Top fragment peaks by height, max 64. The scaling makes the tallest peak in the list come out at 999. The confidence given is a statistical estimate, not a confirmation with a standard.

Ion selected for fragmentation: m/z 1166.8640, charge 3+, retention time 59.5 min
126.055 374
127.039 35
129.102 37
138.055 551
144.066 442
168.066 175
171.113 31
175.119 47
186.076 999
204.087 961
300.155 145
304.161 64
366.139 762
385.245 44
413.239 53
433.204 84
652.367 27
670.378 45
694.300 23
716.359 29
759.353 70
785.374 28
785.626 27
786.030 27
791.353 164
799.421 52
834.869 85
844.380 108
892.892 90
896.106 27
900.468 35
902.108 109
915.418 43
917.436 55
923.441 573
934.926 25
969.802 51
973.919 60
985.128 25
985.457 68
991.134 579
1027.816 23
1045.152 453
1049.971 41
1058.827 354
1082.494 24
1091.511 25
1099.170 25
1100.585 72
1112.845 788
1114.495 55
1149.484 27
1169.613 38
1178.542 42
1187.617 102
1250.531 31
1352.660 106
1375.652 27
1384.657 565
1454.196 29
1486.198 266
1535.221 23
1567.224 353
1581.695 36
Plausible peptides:
1. IGEIKEETTVSPPHTSM(ox)APAQDEER + O-linked sugar of composition HexNAc2Hex2 (+730.264 Da) (site open): strong, 90%
Measured neutral mass: 3497.570 Da
Assigned peaks: 186.076 [HexNAc-H2O oxonium], 204.087 [HexNAc oxonium], 366.139 [HexHexNAc oxonium], 991.134 [Y1^3+], 923.441 [Y0^3+], 1384.657 [Y0^2+], 138.055 [HexNAc fragment oxonium], 144.066 [HexNAc fragment oxonium], 1486.198 [Y1^2+], 168.066 [HexNAc-2H2O oxonium], 791.353 [y14^2+], 300.155 [b3], 844.380 [y7], 1187.617 [b11], 834.869 [y15^2+], 433.204 [y3], 1100.585 [b10], 759.353 [y14-CH4SO^2+], 985.457 [y18^2+], 304.161 [y2], 1114.495 [y20^2+], 413.239 [b4], 799.421 [b7], 175.119 [y1], 670.378 [b6], 385.245 [a4], 915.418 [y8], 1178.542 [y21^2+], 1049.971 [y19^2+], 1169.613 [b11-H2O], 1581.695 [y14], 900.468 [b8], 1250.531 [y11], 171.113 [b2], 1149.484 [y10], 652.367 [b6-H2O], 934.926 [y17^2+], 1082.494 [y20-CH4SO^2+], 694.300 [y12^2+]

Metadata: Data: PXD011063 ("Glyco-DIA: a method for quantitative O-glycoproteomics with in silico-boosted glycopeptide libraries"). Source organism: Homo sapiens. The sample: material: serum; depletion: top 12 abundant proteins depleted; extract: Jacalin lectin enrichment (T/Tn glycopeptides), high-pH fractionated. Protein digestion was performed with trypsin. Instrument: Orbitrap Fusion, HCD.